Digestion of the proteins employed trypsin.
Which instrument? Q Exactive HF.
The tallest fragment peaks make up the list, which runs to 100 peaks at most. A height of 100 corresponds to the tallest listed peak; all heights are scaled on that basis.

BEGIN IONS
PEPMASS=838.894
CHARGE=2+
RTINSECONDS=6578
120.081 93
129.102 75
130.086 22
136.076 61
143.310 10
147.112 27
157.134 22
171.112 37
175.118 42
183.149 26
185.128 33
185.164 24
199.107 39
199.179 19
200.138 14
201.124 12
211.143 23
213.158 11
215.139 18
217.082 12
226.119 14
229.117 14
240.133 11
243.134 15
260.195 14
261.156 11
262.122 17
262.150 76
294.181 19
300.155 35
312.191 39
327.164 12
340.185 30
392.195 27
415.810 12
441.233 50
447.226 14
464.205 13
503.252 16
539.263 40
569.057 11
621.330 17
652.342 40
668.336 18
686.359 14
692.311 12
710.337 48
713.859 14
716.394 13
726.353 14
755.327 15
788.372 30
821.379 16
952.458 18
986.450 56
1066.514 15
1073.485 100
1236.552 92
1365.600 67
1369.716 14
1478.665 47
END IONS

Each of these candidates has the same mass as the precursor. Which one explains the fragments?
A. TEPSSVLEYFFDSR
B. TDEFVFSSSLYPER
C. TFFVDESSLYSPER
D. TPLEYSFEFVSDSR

TPLEYSFEFVSDSR, choice D. Matching b and y ions: 3 for A, 3 for B, 2 for C and 13 for D.

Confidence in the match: 99%
Assigned peaks: F immonium at 120.081; Y immonium at 136.076; a2 at 171.112; y1 at 175.118; int(PL-CO) at 183.149; b2 at 199.107; int(PL) at 211.143; int(LE-CO) at 215.139; int(LE) at 243.134; y2 at 262.150; b3-H2O at 294.181; b3 at 312.191; int(PLE) at 340.185; b4 at 441.233; y4 at 464.205; y6 at 710.337; y13^2+ at 788.372; y7-H2O at 821.379; y8 at 986.450; y9 at 1073.485; y10 at 1236.552; y11 at 1365.600; y12 at 1478.665